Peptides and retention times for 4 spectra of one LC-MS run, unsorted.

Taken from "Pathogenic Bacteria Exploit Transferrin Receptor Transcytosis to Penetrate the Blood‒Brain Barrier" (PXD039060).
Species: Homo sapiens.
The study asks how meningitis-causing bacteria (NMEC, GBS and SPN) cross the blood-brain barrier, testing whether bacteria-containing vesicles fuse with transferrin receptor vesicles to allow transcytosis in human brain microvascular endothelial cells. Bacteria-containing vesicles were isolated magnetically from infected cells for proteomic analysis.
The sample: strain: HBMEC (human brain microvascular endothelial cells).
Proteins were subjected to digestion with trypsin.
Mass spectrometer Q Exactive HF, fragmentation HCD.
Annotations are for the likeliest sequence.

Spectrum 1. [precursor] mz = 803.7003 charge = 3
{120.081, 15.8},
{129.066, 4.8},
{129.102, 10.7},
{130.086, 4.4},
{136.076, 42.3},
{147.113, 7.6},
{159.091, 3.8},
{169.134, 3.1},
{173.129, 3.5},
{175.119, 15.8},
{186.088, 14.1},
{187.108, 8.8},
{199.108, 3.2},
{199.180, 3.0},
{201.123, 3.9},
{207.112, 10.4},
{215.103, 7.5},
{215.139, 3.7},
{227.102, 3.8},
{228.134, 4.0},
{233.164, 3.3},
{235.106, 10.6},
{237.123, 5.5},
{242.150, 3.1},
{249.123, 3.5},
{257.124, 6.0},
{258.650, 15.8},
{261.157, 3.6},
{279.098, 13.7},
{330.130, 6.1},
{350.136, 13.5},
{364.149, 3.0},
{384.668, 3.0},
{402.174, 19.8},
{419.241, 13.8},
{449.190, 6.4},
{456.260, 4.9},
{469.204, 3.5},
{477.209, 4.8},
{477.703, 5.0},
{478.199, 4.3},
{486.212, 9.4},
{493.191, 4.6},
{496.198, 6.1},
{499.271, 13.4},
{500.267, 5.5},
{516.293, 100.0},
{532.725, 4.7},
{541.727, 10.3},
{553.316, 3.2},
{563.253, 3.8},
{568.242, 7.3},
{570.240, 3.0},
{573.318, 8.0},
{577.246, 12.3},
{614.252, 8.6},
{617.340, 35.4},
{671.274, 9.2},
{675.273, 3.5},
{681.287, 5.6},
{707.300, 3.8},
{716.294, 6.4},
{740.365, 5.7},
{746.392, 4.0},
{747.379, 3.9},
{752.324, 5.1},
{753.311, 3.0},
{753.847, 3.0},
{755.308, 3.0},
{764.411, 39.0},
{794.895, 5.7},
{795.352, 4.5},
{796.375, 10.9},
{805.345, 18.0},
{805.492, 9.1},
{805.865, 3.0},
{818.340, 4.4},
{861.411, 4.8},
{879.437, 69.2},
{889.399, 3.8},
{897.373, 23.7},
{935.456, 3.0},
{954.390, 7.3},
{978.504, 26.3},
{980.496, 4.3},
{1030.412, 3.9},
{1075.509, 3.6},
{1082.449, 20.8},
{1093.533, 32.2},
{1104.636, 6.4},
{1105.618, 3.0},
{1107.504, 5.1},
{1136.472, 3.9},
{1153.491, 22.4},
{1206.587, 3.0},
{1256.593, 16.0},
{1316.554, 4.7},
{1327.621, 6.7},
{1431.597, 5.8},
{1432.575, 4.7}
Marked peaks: [(120.081, "Imm-F"), (136.076, "Imm-Y"), (175.119, "y1"), (186.088, "int GQ"), (187.108, "int DV-CO"), (199.108, "int TP"), (207.112, "int AY-CO"), (215.103, "int DV"), (227.102, "int PE"), (235.106, "int AY"), (237.123, "a2"), (249.123, "int FT"), (257.124, "int GQA"), (258.650, "y4++"), (279.098, "int YD"), (330.130, "int DVD"), (350.136, "int AYD"), (364.149, "int DFT"), (384.668, "b7++"), (402.174, "b3"), (419.241, "y3"), (449.190, "b8++"), (477.703, "b9++"), (493.191, "int YDVD"), (499.271, "y4-NH3"), (516.293, "y4"), (532.725, "b10-H2O++"), (541.727, "b10++"), (568.242, "b11-H2O++"), (577.246, "b11++"), (614.252, "b5"), (617.340, "y5"), (671.274, "b6"), (707.300, "b13-H2O++"), (716.294, "b13++"), (746.392, "y6-H2O"), (747.379, "y6-NH3"), (764.411, "y6"), (861.411, "y7-H2O"), (879.437, "y7"), (889.399, "y16-H2O++"), (897.373, "b8"), (954.390, "b9"), (978.504, "y8"), (1075.509, "y9-H2O"), (1082.449, "b10"), (1093.533, "y9"), (1136.472, "b11-NH3"), (1153.491, "b11"), (1256.593, "y10"), (1316.554, "b12"), (1327.621, "y11"), (1431.597, "b13")]
Assignment: TYHPDGPEGQAYDVDFTPPFR 0.99
RT: 45.5 min

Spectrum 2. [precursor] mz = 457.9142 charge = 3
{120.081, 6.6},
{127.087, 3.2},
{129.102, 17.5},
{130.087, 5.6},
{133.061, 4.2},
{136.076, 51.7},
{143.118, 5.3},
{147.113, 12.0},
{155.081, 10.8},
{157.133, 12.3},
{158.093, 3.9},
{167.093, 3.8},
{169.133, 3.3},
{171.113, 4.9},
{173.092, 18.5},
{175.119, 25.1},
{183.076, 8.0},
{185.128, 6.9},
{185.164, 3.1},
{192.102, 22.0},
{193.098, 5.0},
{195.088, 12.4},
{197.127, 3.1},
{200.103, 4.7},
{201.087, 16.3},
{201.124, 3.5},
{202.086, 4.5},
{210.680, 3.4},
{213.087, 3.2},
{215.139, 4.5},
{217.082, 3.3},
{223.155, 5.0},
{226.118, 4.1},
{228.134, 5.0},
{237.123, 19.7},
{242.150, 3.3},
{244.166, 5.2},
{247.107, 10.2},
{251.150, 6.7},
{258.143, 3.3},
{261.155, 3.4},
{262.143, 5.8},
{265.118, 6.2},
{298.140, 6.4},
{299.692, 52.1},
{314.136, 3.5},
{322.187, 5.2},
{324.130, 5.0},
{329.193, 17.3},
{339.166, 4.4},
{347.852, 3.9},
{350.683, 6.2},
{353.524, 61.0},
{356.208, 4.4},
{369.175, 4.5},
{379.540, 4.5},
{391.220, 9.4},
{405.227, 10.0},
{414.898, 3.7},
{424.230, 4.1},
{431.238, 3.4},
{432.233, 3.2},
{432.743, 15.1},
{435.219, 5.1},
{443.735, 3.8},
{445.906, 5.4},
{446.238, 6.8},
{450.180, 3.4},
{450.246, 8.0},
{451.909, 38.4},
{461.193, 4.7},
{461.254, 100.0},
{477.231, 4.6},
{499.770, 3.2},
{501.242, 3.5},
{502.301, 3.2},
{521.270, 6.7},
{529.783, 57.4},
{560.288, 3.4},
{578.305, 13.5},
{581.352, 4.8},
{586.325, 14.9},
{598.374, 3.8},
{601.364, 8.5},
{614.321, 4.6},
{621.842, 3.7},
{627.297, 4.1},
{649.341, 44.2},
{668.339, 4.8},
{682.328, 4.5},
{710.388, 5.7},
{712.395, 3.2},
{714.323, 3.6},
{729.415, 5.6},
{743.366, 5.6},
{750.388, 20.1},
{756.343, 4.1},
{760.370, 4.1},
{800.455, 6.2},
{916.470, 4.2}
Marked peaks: [(127.087, "int PG-CO"), (155.081, "int PG"), (157.133, "int AL-CO"), (158.093, "y1-NH3"), (167.093, "int HG-CO"), (173.092, "a2"), (175.119, "y1"), (183.076, "b2-H2O"), (185.128, "int AL"), (195.088, "int HG"), (201.087, "b2"), (223.155, "int LH-CO"), (226.118, "b4++"), (251.150, "int LH"), (299.692, "y5++"), (322.187, "int ALH"), (324.130, "int GHE"), (329.193, "y3"), (353.524, "y9+++"), (391.220, "y10+++"), (414.898, "y11+++"), (424.230, "y7-NH3++"), (432.743, "y7++"), (435.219, "b8-H2O++"), (451.909, "precursor-H2O+++"), (461.254, "y8++"), (521.270, "y9-NH3++"), (529.783, "y9++"), (581.352, "y5-NH3"), (586.325, "y10++"), (598.374, "y5"), (621.842, "y11++"), (627.297, "b6-H2O"), (710.388, "y6-NH3"), (756.343, "b7-H2O")]
Assignment: EALHGHELRPGR 0.99
RT: 16.2 min

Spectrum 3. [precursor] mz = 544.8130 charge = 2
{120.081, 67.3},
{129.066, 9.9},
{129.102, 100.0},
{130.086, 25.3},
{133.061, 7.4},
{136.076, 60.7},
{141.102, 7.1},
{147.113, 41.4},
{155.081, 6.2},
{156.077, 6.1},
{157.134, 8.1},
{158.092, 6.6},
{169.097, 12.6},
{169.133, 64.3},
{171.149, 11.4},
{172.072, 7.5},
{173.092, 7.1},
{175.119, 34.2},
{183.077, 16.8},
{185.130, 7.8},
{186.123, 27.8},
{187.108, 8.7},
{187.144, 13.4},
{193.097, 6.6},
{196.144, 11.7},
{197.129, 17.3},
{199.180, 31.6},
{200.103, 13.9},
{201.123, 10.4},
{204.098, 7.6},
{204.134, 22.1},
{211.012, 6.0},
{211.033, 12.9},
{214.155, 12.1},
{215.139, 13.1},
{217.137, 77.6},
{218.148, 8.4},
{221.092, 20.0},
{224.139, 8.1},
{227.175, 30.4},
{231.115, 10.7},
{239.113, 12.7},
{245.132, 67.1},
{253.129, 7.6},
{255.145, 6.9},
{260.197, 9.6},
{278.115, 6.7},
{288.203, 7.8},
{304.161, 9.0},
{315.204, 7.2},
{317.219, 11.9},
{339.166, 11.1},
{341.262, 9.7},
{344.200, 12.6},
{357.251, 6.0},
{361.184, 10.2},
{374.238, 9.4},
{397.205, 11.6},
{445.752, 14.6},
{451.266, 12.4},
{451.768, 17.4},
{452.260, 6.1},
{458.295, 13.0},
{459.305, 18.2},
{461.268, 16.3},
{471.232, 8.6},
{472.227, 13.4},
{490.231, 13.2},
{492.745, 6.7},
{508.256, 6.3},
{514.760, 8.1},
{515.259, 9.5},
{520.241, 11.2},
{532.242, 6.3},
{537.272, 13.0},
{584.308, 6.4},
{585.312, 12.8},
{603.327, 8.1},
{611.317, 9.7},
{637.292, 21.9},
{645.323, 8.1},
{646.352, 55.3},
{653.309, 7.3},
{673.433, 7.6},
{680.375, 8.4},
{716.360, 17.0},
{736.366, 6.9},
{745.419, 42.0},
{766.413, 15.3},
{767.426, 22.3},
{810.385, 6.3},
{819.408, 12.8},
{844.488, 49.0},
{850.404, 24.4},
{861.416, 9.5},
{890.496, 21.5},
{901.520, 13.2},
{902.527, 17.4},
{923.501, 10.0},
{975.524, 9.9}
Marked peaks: [(129.102, "y1-H2O"), (130.086, "y1-NH3"), (147.113, "y1"), (186.123, "y2-H2O"), (187.108, "y2-NH3"), (204.134, "y2"), (217.137, "a2"), (245.132, "b2"), (317.219, "y3"), (344.200, "b3"), (374.238, "y4"), (461.268, "y5"), (611.317, "b6-NH3"), (646.352, "y7"), (745.419, "y8"), (844.488, "y9"), (975.524, "y10")]
Assignment: IMVVGQSGLGK 0.99
RT: 31.5 min

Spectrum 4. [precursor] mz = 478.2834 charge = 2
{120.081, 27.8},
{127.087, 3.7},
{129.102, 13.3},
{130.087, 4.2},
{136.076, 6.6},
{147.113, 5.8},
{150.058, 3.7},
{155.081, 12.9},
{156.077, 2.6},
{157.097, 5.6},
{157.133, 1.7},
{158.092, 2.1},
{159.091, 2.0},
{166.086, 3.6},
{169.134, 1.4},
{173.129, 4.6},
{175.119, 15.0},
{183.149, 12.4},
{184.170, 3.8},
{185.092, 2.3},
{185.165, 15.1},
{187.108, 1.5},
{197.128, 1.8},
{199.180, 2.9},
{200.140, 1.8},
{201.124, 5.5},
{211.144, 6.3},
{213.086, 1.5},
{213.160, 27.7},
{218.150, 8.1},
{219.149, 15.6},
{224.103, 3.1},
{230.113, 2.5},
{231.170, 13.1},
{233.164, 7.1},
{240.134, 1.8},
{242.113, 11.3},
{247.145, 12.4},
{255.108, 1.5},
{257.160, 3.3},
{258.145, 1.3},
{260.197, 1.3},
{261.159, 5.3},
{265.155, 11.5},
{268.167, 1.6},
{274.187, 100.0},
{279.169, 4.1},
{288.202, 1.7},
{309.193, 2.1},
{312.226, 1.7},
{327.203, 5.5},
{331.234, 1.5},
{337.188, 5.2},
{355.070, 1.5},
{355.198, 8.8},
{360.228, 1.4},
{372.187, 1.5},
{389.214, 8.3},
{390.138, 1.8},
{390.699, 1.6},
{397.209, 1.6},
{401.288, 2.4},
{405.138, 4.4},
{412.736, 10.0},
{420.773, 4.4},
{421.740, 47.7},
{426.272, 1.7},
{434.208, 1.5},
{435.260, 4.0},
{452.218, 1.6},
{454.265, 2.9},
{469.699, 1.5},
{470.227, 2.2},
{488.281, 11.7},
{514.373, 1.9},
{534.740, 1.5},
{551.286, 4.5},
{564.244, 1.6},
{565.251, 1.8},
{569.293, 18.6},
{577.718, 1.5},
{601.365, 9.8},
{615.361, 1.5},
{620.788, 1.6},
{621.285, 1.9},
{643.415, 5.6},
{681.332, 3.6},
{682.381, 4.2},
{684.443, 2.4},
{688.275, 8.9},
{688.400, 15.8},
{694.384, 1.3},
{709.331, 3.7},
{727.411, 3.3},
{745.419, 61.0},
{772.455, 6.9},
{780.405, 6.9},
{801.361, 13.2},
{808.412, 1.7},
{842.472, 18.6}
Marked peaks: [(158.092, "y1-NH3"), (175.119, "y1"), (183.149, "a2"), (211.144, "b2"), (224.103, "int PGS-H2O"), (242.113, "int PGS"), (268.167, "b3"), (288.202, "y2"), (327.203, "a4"), (337.188, "b4-H2O"), (355.198, "b4"), (412.736, "y8-H2O++"), (421.740, "y8++"), (601.365, "y5"), (688.400, "y6"), (727.411, "y7-H2O"), (745.419, "y7"), (842.472, "y8")]
Assignment: LPGSALELR 0.95
RT: 50.8 min